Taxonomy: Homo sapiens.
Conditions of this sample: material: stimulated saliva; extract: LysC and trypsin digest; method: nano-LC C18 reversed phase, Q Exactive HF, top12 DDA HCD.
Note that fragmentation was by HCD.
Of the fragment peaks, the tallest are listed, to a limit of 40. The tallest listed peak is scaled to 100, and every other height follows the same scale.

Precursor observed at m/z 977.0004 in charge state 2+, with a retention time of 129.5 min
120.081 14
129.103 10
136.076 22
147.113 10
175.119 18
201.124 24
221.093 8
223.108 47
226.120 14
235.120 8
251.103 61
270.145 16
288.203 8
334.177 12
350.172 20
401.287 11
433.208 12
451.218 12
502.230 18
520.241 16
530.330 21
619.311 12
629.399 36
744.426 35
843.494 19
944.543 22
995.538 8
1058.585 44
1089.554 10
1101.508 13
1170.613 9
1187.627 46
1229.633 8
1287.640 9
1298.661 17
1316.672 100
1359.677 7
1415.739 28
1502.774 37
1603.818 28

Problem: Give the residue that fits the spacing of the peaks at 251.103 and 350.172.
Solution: Peak-to-peak difference 99.069; matches valine (V), residue mass 99.068.

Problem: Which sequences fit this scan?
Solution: SYVTSVEENTVDVEILR (99%)

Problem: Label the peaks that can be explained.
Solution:
  136.08 Y immonium
  175.12 y(1)
  201.12 internal-VT
  223.11 a(2)
  251.10 b(2)
  288.20 y(2)
  350.17 b(3)
  401.29 y(3)
  433.21 b(4)-H2O
  451.22 b(4)
  520.24 b(5)-H2O
  530.33 y(4)
  619.31 b(6)-H2O
  629.40 y(5)
  744.43 y(6)
  843.49 y(7)
  944.54 y(8)
  1058.59 y(9)
  1187.63 y(10)
  1298.66 y(11)-H2O
  1316.67 y(11)
  1415.74 y(12)
  1502.77 y(13)
  1603.82 y(14)

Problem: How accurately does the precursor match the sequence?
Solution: By calculation the m/z is 976.9942, which means an error of +6.3 ppm.